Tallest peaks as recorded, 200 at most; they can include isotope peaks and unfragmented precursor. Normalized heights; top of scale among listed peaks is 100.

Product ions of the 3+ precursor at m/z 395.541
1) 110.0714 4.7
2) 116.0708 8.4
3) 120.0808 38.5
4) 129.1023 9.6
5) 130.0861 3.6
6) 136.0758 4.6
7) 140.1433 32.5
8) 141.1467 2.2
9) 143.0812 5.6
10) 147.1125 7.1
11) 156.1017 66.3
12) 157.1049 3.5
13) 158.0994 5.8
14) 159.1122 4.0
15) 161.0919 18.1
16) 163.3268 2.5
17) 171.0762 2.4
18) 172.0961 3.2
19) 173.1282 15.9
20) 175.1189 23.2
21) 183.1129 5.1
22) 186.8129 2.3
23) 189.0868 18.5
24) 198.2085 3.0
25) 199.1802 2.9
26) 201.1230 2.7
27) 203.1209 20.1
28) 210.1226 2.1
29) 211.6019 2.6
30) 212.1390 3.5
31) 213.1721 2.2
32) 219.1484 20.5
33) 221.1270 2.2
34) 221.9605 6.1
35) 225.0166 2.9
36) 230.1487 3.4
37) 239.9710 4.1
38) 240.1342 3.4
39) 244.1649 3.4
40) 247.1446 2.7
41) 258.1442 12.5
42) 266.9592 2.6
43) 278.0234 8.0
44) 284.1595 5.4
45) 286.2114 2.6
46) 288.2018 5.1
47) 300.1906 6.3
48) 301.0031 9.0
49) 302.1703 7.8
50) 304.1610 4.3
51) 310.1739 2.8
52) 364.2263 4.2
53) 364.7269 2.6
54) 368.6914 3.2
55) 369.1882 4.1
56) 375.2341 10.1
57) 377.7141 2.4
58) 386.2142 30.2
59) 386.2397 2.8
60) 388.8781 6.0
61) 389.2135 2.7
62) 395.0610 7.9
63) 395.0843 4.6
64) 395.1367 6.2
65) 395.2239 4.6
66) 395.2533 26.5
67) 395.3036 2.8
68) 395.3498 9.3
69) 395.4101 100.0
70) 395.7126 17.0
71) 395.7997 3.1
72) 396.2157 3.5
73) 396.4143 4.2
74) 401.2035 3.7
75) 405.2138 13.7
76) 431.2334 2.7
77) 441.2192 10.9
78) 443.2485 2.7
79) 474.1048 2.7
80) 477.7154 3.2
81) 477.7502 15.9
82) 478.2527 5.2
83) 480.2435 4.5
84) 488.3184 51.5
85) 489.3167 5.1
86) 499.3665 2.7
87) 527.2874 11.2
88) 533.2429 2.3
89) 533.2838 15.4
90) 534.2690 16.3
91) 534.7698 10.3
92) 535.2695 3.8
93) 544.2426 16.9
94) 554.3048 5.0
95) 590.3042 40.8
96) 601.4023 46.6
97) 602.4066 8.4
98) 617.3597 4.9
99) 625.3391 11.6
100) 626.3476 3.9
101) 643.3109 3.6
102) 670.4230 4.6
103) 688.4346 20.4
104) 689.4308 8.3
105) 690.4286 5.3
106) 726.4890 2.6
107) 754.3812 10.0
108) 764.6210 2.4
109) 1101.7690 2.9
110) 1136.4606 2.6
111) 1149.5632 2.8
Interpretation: MVK[+72.0211]EALHER 90%
Bonds covered: 8 of 8
Measured neutral mass: 1183.601 Da
Stretches of unproven order: none
Peak annotations:
- 110.0714: imm. H
- 175.1189: y1+
- 203.1209: a2+
- 304.1610: y2+
- 368.6914: y6-H2O++
- 369.1882: y6-NH3++
- 431.2334: b3+
- 441.2192: y3+
- 477.7502: y7++
- 478.2527: y7++ 13C
- 527.2874: y8++
- 554.3048: y4+
- 625.3391: y5+
- 626.3476: y5+ 13C
- 754.3812: y6+

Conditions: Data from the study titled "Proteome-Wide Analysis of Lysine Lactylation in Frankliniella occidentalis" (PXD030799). Source organism: Frankliniella sp. BIOUG14947-G11. Experimental condition: material: whole insect; extract: anti-lactyllysine immunoaffinity enrichment. The digest was prepared with trypsin. The instrument was Q Exactive HF, and the fragmentation method was HCD.